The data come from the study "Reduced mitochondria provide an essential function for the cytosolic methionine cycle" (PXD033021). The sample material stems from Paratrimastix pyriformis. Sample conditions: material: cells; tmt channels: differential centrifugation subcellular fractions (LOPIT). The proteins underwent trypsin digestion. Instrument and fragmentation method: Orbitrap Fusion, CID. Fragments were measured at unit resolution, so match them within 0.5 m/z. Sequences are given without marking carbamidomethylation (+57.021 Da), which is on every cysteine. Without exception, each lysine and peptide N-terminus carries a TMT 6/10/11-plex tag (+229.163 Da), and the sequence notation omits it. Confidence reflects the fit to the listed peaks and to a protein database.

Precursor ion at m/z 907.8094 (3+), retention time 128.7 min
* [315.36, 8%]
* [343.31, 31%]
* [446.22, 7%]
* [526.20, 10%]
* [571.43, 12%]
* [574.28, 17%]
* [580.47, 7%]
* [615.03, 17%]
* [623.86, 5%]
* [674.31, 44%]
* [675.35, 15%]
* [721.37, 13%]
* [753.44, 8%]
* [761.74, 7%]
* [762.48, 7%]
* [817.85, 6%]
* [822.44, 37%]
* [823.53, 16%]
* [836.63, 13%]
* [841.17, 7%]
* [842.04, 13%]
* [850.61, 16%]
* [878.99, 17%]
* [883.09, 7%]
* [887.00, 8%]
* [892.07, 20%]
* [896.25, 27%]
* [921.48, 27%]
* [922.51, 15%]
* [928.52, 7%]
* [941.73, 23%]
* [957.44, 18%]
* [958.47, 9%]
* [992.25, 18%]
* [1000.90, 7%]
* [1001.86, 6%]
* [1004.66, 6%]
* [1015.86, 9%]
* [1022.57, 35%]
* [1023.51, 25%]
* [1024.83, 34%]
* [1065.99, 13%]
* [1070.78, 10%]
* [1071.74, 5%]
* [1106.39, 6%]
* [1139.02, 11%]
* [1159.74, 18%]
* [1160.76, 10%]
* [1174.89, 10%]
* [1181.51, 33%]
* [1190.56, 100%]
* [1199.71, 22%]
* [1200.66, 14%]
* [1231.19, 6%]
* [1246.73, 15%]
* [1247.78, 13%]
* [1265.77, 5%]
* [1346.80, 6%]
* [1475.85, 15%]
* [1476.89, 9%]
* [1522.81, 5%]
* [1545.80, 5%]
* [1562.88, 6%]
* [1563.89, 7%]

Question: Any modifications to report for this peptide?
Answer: Modifications to report: none.

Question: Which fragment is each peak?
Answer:
| m/z | ion |
|---|---|
| 315.36 | a_1 |
| 343.31 | b_1 |
| 446.22 | y_4 |
| 571.43 | y_11-H2O^2+ |
| 574.28 | y_6 |
| 580.47 | y_11^2+ |
| 615.03 | y_12-H2O^2+ |
| 623.86 | y_12^2+ |
| 674.31 | b_4 |
| 675.35 | b_4 M+1 |
| 721.37 | y_7 |
| 822.44 | y_8 |
| 823.53 | y_8 M+1 |
| 850.61 | b_13^2+ |
| 883.09 | y_16^2+ |
| 892.07 | b_14-H2O^2+ |
| 921.48 | y_9 |
| 922.51 | y_9 M+1 |
| 941.73 | b_15-H2O^2+ |
| 957.44 | b_7 |
| 958.47 | b_7 M+1 |
| 992.25 | b_16-H2O^2+ |
| 1000.90 | b_16^2+ |
| 1004.66 | y_10-H2O |
| 1022.57 | y_10 |
| 1023.51 | y_10 M+1 |
| 1024.83 | y_19^2+ |
| 1070.78 | b_8 |
| 1071.74 | b_8 M+1 |
| 1106.39 | y_20^2+ |
| 1139.02 | b_19^2+ |
| 1159.74 | y_11 |
| 1160.76 | y_11 M+1 |
| 1190.56 | y_22^2+ |
| 1199.71 | b_9 |
| 1200.66 | b_9 M+1 |
| 1246.73 | y_12 |
| 1247.78 | y_12 M+1 |
| 1346.80 | b_10 |
| 1475.85 | b_11 |
| 1476.89 | b_11 M+1 |
| 1522.81 | y_14 |
| 1562.88 | b_12 |
| 1563.89 | b_12 M+1 |

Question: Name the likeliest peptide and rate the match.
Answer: LPAYPGEIEFESHTVTFGAALSR
Estimated confidence: 99%

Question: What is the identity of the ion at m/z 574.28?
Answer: mz=574.28; ion=y_6; description=the last 6 residues (GAALSR), charge 1+

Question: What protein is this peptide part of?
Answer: cysteine desulfurase (PAPYR_904, A0ABQ8UT33), residues 341 to 363.

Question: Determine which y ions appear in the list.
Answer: y4, y6, y7, y8, y9, y10, y11, y12, y14, y16, y19, y20 and y22.